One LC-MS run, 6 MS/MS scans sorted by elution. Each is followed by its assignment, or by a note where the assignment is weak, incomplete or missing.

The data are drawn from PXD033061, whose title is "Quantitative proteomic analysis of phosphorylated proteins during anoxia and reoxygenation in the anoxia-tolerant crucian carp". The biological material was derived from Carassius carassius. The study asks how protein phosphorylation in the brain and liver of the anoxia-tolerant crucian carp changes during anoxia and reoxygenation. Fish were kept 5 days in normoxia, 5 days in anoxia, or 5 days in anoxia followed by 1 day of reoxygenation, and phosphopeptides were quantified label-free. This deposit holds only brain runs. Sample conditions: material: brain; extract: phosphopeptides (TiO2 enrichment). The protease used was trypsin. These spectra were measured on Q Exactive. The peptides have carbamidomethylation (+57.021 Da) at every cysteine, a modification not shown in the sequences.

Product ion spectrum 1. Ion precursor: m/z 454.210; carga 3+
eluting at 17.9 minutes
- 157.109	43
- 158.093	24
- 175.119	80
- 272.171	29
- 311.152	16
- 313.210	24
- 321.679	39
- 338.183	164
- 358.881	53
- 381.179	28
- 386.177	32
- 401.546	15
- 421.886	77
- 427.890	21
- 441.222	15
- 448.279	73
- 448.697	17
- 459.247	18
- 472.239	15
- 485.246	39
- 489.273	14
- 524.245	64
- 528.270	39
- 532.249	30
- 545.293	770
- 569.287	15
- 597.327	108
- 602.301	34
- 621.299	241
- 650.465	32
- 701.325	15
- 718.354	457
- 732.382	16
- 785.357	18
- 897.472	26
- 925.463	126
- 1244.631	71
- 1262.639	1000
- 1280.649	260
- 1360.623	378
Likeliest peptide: RRYS(ph)PPGEYR, probability 99%
Theoretical neutral mass: 1359.6085 Da
Backbone bonds with an ion: 6 of 9
Protein match: Zinc finger protein 318-like (LOC113113057, A0A6P6QNP3)
Neutral mass: 1359.608 Da
Ions assigned:
- 157.109	43 = b2++
- 158.093	24 = y1-NH3
- 175.119	80 = y1
- 272.171	29 = ?
- 311.152	16 = y5++
- 313.210	24 = b2
- 321.679	39 = b5-H3PO4++
- 338.183	164 = y2
- 358.881	53 = ?
- 381.179	28 = int PPGE
- 386.177	32 = ?
- 401.546	15 = ?
- 421.886	77 = ?
- 427.890	21 = ?
- 441.222	15 = ?
- 448.279	73 = a3
- 448.697	17 = ?
- 459.247	18 = b3-NH3
- 472.239	15 = ?
- 485.246	39 = ?
- 489.273	14 = ?
- 524.245	64 = y4
- 528.270	39 = ?
- 532.249	30 = ?
- 545.293	770 = b4-H3PO4
- 569.287	15 = ?
- 597.327	108 = ?
- 602.301	34 = ?
- 621.299	241 = y5
- 650.465	32 = ?
- 701.325	15 = y6-NH3
- 718.354	457 = y6
- 732.382	16 = ?
- 785.357	18 = ?
- 897.472	26 = ?
- 925.463	126 = b8-H3PO4
- 1244.631	71 = ?
- 1262.639	1000 = ?
- 1280.649	260 = ?
- 1360.623	378 = parent

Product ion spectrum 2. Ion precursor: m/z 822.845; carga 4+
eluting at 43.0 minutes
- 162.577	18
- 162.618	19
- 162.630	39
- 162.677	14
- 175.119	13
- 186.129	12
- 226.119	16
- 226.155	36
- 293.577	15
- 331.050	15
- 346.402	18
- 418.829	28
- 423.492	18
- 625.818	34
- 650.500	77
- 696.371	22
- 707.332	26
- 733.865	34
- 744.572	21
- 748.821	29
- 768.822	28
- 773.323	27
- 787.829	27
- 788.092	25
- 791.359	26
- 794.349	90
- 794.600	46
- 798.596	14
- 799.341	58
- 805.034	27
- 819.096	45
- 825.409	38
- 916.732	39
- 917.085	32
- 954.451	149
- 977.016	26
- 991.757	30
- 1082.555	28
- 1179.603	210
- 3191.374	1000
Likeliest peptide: none found
Neutral mass: 3287.351 Da

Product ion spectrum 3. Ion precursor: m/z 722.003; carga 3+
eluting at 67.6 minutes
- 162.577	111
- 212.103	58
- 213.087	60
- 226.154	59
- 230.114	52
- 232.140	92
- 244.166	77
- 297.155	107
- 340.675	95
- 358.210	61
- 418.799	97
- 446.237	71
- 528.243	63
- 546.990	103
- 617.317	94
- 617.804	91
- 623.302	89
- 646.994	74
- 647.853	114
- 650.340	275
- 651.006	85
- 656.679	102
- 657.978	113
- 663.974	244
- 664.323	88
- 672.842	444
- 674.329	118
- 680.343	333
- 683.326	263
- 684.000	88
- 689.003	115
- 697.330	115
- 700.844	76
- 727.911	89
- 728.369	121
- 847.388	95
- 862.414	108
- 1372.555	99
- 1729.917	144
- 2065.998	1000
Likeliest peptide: SSPAQTETEPKLS(ph)PSWNPK, probability 85%; else anything else, probability 15%
Theoretical neutral mass: 2162.9885 Da
Backbone bonds with an ion: 5 of 18
Protein match: Autophagy-related protein 2 homolog B isoform X1 (atg2b, A0A6P6LL81)
Neutral mass: 2162.987 Da
Ions assigned:
- 162.577	111 = ?
- 212.103	58 = ?
- 213.087	60 = ?
- 226.154	59 = y2-H2O
- 230.114	52 = ?
- 232.140	92 = ?
- 244.166	77 = y2
- 297.155	107 = ?
- 340.675	95 = ?
- 358.210	61 = y3
- 418.799	97 = ?
- 446.237	71 = ?
- 528.243	63 = ?
- 546.990	103 = ?
- 617.317	94 = y10++
- 617.804	91 = ?
- 623.302	89 = ?
- 646.994	74 = ?
- 647.853	114 = ?
- 650.340	275 = ?
- 651.006	85 = ?
- 656.679	102 = ?
- 657.978	113 = ?
- 663.974	244 = ?
- 664.323	88 = ?
- 672.842	444 = ?
- 674.329	118 = ?
- 680.343	333 = ?
- 683.326	263 = ?
- 684.000	88 = ?
- 689.003	115 = ?
- 697.330	115 = ?
- 700.844	76 = ?
- 727.911	89 = ?
- 728.369	121 = y6
- 847.388	95 = y14++
- 862.414	108 = ?
- 1372.555	99 = ?
- 1729.917	144 = ?
- 2065.998	1000 = ?

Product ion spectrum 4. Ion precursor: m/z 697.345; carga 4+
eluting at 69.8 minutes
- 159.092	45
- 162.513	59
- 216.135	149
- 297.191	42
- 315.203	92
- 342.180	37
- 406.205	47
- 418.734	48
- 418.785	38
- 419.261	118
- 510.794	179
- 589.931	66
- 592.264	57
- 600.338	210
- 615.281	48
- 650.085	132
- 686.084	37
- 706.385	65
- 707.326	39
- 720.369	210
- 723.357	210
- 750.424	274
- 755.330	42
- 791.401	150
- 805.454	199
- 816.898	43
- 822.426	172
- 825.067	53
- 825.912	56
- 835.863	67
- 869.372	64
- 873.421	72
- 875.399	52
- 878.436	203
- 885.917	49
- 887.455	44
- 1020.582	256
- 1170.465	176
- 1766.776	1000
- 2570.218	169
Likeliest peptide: SKVVLQHLDPPFGTDNCSAWDSGKK, probability 90%
Theoretical neutral mass: 2785.3494 Da
Backbone bonds with an ion: 7 of 24
Protein match: Uncharacterized protein C7orf57 homolog isoform X1 (LOC113093162, A0A6P6P1N6)
Neutral mass: 2785.351 Da
Ions assigned:
- 159.092	45 = W immonium
- 162.513	59 = ?
- 216.135	149 = b2
- 297.191	42 = b3-H2O
- 315.203	92 = b3
- 342.180	37 = int PPF
- 406.205	47 = ?
- 418.734	48 = ?
- 418.785	38 = ?
- 419.261	118 = y4
- 510.794	179 = b9++
- 589.931	66 = ?
- 592.264	57 = ?
- 600.338	210 = ?
- 615.281	48 = ?
- 650.085	132 = ?
- 686.084	37 = ?
- 706.385	65 = ?
- 707.326	39 = ?
- 720.369	210 = y6
- 723.357	210 = ?
- 750.424	274 = ?
- 755.330	42 = ?
- 791.401	150 = y7
- 805.454	199 = ?
- 816.898	43 = ?
- 822.426	172 = ?
- 825.067	53 = ?
- 825.912	56 = ?
- 835.863	67 = ?
- 869.372	64 = ?
- 873.421	72 = ?
- 875.399	52 = ?
- 878.436	203 = y8
- 885.917	49 = ?
- 887.455	44 = ?
- 1020.582	256 = b9
- 1170.465	176 = ?
- 1766.776	1000 = y16
- 2570.218	169 = ?

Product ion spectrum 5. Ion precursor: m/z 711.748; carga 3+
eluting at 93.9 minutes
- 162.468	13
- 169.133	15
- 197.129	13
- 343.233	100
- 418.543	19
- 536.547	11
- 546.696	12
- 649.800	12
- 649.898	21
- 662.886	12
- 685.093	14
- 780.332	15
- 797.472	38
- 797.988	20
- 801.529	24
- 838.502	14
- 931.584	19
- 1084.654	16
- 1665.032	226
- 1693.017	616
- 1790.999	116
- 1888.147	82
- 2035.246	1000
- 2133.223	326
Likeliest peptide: no confident match
Neutral mass: 2132.222 Da

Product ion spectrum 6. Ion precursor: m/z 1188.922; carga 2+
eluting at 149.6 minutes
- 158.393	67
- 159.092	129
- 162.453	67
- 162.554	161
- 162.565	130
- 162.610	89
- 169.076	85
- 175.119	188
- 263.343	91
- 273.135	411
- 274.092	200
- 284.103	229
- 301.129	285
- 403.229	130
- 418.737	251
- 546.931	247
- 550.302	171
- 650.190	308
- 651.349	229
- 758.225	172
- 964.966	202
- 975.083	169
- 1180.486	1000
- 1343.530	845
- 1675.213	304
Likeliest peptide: NWEDEDFYDS(ph)DDDTFLDR, probability 85%; else anything else, probability 15%
Theoretical neutral mass: 2375.8380 Da
Backbone bonds with an ion: 5 of 17
Neutral mass: 2375.829 Da
Ions assigned:
- 158.393	67 = ?
- 159.092	129 = W immonium
- 162.453	67 = ?
- 162.554	161 = ?
- 162.565	130 = ?
- 162.610	89 = ?
- 169.076	85 = ?
- 175.119	188 = y1
- 263.343	91 = ?
- 273.135	411 = a2
- 274.092	200 = ?
- 284.103	229 = b2-NH3
- 301.129	285 = b2
- 403.229	130 = y3
- 418.737	251 = ?
- 546.931	247 = ?
- 550.302	171 = y4
- 650.190	308 = ?
- 651.349	229 = y5
- 758.225	172 = ?
- 964.966	202 = ?
- 975.083	169 = ?
- 1180.486	1000 = y10-H3PO4
- 1343.530	845 = y11-H3PO4
- 1675.213	304 = ?